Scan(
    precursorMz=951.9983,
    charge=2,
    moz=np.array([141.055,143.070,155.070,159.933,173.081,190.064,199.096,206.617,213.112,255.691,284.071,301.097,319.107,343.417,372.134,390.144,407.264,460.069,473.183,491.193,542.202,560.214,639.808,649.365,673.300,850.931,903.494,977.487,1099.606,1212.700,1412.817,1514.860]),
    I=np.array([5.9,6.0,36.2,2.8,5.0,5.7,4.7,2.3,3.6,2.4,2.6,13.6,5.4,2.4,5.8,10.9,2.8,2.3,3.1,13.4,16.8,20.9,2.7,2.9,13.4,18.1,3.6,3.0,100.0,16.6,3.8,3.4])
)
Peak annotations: y7 = 903.494 | y9 = 1099.606 | y10 = 1212.700 | y12 = 1412.817 | b2 = 319.107 | b3 = 390.144 | b4 = 491.193 | b2-H2O = 301.097 | b3-H2O = 372.134 | b4-H2O = 473.183 | b5-H2O = 560.214 | b6-H2O = 673.300 | a1 = 190.064
Call: [Carbamidomethyl]-C[Carbamidomethyl]TATSLIPVGPIQWFR
Estimated confidence: low, 40%
Could also be: something else (low, 60%)
Neutral mass: 1901.982 Da

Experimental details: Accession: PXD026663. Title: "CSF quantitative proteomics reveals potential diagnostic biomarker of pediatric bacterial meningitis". organism=Homo sapiens. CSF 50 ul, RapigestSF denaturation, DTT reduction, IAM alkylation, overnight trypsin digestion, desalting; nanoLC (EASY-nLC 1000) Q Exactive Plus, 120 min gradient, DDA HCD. Sample conditions: material: cerebrospinal fluid. The peptides come from proteins digested with trypsin. Fragments with a clear isotope pattern were recalculated as singly charged ions.